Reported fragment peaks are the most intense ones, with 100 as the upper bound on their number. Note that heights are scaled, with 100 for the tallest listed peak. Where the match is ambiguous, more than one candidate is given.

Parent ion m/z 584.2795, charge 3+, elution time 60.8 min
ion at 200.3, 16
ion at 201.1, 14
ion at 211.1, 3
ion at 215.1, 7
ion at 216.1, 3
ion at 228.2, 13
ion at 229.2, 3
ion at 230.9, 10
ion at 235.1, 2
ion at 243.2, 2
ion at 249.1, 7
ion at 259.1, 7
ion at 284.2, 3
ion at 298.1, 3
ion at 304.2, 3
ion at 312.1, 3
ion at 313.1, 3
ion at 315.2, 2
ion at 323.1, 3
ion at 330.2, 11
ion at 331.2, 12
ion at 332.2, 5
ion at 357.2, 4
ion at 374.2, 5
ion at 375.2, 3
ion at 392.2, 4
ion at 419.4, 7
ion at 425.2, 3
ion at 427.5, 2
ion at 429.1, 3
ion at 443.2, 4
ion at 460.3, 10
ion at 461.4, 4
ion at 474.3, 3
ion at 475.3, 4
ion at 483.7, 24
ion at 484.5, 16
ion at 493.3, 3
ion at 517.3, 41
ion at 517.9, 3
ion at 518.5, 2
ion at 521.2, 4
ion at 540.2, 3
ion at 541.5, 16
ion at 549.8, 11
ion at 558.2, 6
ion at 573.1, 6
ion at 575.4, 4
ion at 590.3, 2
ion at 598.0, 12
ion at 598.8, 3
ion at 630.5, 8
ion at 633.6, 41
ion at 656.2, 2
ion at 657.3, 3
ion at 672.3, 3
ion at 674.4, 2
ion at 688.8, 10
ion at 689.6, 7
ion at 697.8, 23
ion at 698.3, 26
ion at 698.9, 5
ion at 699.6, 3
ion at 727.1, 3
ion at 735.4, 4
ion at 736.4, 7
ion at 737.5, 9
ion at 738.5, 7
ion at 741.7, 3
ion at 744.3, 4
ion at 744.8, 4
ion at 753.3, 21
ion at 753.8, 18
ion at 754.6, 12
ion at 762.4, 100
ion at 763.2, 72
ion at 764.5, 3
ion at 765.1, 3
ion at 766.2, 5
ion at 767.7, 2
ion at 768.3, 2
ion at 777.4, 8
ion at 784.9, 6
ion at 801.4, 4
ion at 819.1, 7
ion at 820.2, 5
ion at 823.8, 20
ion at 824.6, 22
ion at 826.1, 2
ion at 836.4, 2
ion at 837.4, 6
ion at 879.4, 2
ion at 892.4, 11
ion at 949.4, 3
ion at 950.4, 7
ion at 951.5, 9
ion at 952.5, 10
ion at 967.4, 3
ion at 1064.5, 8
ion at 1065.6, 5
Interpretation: NIEEAIDEYVDERR (99%)
Precursor mass error: -0.2 ppm; Matched intensity: 34%; Cleavages seen: 11 of 13; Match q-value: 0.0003; Measured neutral mass: 1749.817 Da; Order taken from the database: N1-I2
Peaks accounted for: y2 = 331.2, y3 = 460.3, y3^2 = 230.9, y4 = 575.4, y5 = 674.4, y6 = 837.4, y7^2 = 483.7, y8^2 = 541.5, y9^2 = 598.0, y10^2 = 633.6, y11^2 = 698.3, y12^2 = 762.4, b2 = 228.2, b3 = 357.2, y11-18^2 = 688.8, a2 = 200.3

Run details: Sample from Arabidopsis thaliana. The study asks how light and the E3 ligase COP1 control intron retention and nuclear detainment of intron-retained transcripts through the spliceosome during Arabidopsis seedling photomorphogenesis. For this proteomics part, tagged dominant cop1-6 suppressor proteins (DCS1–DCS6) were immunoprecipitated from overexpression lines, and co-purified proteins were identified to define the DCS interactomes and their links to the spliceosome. Sample conditions: genotype: DCS5 overexpression (YFP tag); treatment: immunoprecipitation bait DCS5 (YFP tag). The digesting enzyme was trypsin. Spectra from Orbitrap Fusion, fragmentation method HCD. MS2 resolution: low (0.5 m/z tolerance).